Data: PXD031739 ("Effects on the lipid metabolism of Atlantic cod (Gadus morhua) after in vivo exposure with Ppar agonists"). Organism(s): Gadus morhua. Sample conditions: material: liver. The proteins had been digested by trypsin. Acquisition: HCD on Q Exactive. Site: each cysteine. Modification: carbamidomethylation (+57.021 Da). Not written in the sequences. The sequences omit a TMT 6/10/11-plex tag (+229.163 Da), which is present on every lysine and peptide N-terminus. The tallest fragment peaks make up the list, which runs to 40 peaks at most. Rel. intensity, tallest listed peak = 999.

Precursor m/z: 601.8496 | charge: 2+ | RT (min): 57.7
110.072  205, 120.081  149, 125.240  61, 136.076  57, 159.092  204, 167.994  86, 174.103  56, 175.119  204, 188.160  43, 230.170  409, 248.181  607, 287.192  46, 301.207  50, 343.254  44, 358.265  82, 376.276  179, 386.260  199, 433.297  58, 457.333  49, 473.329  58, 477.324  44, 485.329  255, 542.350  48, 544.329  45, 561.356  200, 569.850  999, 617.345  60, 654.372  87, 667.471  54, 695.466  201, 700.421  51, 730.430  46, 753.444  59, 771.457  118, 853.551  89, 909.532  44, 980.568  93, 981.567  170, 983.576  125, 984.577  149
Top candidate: GVVPLWM[Oxidation]R
Assignment confidence: high
Close rivals: none
Molecular formula: C53[13C]4H92N13[15N]O12S; Calculated monoisotopic mass: 1201.6844 Da; Error: +0.2 ppm; From protein: Solute carrier family 25 member 3 (slc25a3b, A0A8C4YX42); Location: 214-221; Precursor neutral mass: 1201.685 Da
Matched peaks: 159.092 is Imm-W; 175.119 is y1; 230.170 is whole tag; 287.192 is b1; 358.265 is a2; 386.260 is b2; 457.333 is a3; 485.329 is b3; 569.850 is prec-CH4SO++; 654.372 is y5-CH4SO; 667.471 is a5; 695.466 is b5; 753.444 is y6-CH4SO